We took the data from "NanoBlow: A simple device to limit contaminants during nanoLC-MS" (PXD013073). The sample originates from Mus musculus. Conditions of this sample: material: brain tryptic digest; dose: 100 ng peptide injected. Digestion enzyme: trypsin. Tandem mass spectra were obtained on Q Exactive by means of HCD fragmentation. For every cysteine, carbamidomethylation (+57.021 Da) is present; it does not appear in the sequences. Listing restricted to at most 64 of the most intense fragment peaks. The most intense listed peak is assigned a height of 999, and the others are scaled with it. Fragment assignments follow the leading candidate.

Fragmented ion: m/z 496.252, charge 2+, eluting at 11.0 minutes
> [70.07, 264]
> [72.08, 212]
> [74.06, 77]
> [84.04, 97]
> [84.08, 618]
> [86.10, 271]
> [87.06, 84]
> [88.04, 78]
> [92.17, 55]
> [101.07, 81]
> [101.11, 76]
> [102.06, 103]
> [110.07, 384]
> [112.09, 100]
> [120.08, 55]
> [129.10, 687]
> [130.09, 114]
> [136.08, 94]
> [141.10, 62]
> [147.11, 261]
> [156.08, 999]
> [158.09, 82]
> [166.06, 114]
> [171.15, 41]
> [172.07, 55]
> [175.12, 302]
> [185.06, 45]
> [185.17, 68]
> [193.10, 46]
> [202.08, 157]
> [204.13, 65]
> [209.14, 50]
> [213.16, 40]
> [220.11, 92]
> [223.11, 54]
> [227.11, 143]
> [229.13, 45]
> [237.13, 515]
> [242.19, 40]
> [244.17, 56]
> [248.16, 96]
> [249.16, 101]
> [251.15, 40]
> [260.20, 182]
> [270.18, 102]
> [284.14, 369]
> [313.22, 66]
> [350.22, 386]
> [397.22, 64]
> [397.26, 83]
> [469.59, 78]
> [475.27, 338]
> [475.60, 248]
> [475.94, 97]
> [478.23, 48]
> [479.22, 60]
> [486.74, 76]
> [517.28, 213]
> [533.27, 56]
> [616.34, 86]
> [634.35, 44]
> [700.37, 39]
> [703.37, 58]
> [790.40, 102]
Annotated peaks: y1+ at 175.12, y5+ at 517.28, y6+ at 616.34, y7+ at 703.37, y8+ at 790.40, b2+ at 202.08, y1-NH3+ at 158.09, b2-NH3+ at 185.06, Imm-P at 70.07, Imm-V at 72.08, Imm-T at 74.06, Imm-N at 87.06, Imm-R-NH3 at 112.09
Best candidate: SNSSVGSPTR (90%)
Molecular formula: C38H66N14O17 | Explained intensity: 18% | Backbone bonds with an ion: 5 of 9 | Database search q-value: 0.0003 | Protein: Protein TANC2 (Tanc2, A2A690) | Position in protein: 1474-1483 | Organism: Mus musculus | Observed mass: 990.489 Da